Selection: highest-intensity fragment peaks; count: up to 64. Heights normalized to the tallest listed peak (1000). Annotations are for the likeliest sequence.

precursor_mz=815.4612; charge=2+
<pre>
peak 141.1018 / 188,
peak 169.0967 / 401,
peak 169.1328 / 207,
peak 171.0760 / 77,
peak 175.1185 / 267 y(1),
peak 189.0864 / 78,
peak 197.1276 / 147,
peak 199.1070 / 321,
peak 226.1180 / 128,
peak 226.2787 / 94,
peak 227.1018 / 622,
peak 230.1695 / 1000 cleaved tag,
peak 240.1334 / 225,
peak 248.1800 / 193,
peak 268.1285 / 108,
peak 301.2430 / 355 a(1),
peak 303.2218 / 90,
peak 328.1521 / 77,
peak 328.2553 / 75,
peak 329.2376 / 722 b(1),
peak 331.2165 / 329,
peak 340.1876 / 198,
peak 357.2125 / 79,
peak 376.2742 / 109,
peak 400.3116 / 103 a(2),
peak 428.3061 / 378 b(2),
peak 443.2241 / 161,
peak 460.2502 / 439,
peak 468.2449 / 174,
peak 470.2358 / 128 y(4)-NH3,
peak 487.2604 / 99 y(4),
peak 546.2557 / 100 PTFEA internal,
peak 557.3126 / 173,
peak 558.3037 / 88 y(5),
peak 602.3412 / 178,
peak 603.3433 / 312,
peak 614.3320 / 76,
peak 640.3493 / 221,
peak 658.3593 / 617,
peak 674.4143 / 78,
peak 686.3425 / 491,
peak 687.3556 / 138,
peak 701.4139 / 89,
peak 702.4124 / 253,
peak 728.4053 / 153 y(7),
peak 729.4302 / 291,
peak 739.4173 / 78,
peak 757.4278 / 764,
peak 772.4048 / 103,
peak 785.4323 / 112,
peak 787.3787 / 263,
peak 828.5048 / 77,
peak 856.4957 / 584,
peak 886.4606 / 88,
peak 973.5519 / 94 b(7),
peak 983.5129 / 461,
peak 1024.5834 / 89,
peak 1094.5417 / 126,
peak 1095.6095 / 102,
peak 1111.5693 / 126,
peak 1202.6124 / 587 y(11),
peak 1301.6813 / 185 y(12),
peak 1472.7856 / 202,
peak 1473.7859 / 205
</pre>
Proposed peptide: (tmt)-VVPTFEAVAPQSR (high)
Modified residues: a TMT 6/10/11-plex tag on the N-terminus; Elemental formula: C71[13C]4H121N18[15N]O21; Theoretical neutral mass: 1628.9089 Da; Cleavages seen: 7 of 12; Source protein: HAUS augmin-like complex subunit 5 (HAUS5, O94927); Residues: 429-441; Protein's organism: Homo sapiens

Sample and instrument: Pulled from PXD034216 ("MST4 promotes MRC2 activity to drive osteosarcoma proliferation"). The sample was taken from Homo sapiens. Conditions of this sample: strain: SaOS-2; material: osteosarcoma cells; tmt mix: MST4 overexpression and empty vector control, three replicates each. Digestion enzyme: trypsin. Fragmentation by HCD; spectra measured on Orbitrap Fusion.